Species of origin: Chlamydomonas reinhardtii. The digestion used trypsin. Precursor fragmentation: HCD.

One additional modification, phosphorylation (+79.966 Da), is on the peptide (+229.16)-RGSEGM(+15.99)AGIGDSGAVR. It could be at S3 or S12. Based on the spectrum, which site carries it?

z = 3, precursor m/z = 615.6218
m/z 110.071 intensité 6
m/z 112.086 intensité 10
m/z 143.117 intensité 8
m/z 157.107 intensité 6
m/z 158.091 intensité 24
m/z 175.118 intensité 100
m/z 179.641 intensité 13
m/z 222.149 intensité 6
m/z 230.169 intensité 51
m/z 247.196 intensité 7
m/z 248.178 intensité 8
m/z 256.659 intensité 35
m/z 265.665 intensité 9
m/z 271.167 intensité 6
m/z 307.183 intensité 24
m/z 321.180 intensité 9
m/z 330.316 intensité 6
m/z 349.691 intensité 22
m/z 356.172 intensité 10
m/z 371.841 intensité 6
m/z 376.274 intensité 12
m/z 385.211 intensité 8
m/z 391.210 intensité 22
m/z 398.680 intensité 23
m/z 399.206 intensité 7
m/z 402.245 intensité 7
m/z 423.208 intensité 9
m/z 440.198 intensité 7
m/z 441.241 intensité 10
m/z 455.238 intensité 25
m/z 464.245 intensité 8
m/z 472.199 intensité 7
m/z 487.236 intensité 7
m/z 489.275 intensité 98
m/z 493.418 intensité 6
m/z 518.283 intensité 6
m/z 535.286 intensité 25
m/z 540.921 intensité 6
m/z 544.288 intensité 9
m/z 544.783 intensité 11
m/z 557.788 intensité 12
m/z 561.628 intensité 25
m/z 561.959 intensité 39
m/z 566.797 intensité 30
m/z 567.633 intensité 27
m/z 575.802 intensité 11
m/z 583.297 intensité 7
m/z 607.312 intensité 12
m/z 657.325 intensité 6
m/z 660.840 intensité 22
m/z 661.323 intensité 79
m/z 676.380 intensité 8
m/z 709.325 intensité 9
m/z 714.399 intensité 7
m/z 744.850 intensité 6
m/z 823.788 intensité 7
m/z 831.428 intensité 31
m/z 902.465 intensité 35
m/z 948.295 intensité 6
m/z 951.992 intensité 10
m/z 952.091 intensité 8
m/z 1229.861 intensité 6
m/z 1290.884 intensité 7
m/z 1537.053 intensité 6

site: S3 | peptide: (+229.16)-RGS(+79.97)EGM(+15.99)AGIGDSGAVR. The fragment evidence, y5 at 489.275, y7 at 661.323 and y10 at 902.465, agrees with S3 but not with S12.

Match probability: 0.99
Labelled peaks: imm. R-NH3 (112.086); y1-H2O (157.107); y1-NH3 (158.091); y1 (175.118); b2++ (222.149); tag ion (230.169); b3-H3PO4++ (256.659); b4-H3PO4++ (321.180); b5-H3PO4++ (349.691); b5++ (398.680); y4 (402.245); b6-H3PO4++ (423.208); b6++ (472.199); b8-H3PO4++ (487.236); y5 (489.275); y7 (661.323); y9 (831.428); y10 (902.465)